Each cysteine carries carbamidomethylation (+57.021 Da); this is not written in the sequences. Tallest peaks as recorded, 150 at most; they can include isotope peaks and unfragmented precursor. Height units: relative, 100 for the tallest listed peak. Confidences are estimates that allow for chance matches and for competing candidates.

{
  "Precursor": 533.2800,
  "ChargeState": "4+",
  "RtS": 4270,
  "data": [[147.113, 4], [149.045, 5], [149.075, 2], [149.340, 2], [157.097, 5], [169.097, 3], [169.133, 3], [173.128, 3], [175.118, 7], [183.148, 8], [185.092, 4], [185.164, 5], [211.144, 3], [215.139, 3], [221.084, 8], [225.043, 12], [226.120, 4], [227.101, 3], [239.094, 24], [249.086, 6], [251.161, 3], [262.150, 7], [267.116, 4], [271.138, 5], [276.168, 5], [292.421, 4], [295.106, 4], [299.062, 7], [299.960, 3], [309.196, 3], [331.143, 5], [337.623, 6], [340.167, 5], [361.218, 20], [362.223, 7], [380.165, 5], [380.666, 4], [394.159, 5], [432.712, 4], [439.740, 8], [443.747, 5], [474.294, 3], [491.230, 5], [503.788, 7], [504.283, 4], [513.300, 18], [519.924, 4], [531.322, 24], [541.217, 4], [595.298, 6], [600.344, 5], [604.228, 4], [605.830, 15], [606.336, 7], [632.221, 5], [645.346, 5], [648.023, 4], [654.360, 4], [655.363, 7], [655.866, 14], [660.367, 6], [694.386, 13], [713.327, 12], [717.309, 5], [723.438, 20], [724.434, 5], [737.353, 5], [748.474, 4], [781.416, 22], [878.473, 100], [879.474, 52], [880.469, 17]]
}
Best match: NPAAHCGLVGFKPSYGLVSR
Confidence: confident, 99%
Alternative assignments: none
PTMs: only the fixed ones | Bond coverage: 11 of 19 | Protein match: Glutamyl-tRNA(Gln) amidotransferase subunit A, mitochondrial (QRSL1, Q9H0R6) | Protein positions: 198-217 | Species: Homo sapiens | Measured neutral mass: 2129.091 Da
Peak assignments:
* 157.097 = VG internal
* 169.097 = PA internal
* 175.118 = y1
* 185.092 = PS internal
* 262.150 = y2
* 276.168 = FK internal
* 331.143 = CGL internal
* 361.218 = y3
* 362.223 = y3 isotope
* 439.740 = y8^2+
* 491.230 = b5
* 503.788 = y9^2+
* 531.322 = y5
* 605.830 = y11^2+
* 606.336 = y11^2+ isotope
* 655.363 = y12^2+
* 694.386 = y6
* 781.416 = y7
* 878.473 = y8
* 879.474 = y8 isotope
* 880.469 = y8 2nd isotope

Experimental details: The biological source of the sample is Homo sapiens. The study measures proteins newly made in response to brain-derived neurotrophic factor by combining azidohomoalanine labelling and click-chemistry enrichment (BONCAT) with SILAC (BONLAC). These runs are HEK cell experiments, analysed as BONCAT-enriched and whole-lysate samples in forward and reverse (label swap) SILAC setups, each fractionated by HILIC. Sample details: material: cultured cells; fraction: HILIC fraction 12. The protein sample was treated with trypsin for digestion. Fragmented by HCD.